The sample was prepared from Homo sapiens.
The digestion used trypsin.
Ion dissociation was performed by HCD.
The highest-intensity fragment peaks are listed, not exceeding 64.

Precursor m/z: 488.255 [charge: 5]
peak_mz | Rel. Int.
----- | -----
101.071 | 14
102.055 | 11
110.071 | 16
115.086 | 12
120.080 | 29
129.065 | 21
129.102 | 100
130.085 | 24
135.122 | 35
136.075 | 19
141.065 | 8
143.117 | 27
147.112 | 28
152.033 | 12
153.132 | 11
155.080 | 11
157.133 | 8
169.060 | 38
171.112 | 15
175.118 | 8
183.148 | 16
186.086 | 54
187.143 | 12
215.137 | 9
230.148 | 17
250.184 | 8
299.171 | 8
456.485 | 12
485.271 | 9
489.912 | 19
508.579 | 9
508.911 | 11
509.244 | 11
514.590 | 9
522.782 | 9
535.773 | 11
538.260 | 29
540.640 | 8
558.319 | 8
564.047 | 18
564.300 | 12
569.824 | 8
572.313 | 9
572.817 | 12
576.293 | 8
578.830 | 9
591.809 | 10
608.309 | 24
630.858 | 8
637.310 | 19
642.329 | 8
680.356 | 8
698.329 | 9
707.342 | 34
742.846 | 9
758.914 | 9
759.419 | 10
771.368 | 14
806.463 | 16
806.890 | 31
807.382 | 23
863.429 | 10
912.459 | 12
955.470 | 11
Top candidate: GQLTKSPLAQMEEERREHVAK
Estimated confidence: good
Could also be: none found
Modifications: none
Monoisotopic mass: 2436.2543 Da
Share of listed intensity explained: 46%
Protein match: Septin-7 (SEPTIN7, Q16181)
Location: 329-349
Organism: Homo sapiens
Order not fixed by the main ion series: G1-Q2, T4-K5, Q10-E13, E14-A20
Explained peaks: 101.071 is Q immonium | 102.055 is E immonium | 110.071 is H immonium | 129.102 is y1-H2O | 130.085 is y1-NH3 | 147.112 is y1 | 169.060 is b2-NH3 | 186.086 is b2 | 299.171 is b3 | 514.590 is y12(3+) | 538.260 is y13(3+) | 608.309 is y15(3+) | 637.310 is y16(3+) | 698.329 is y11-H2O(2+) | 707.342 is b13(2+) | 771.368 is y12(2+) | 806.890 is y13(2+) | 863.429 is y14(2+) | 955.470 is y16(2+)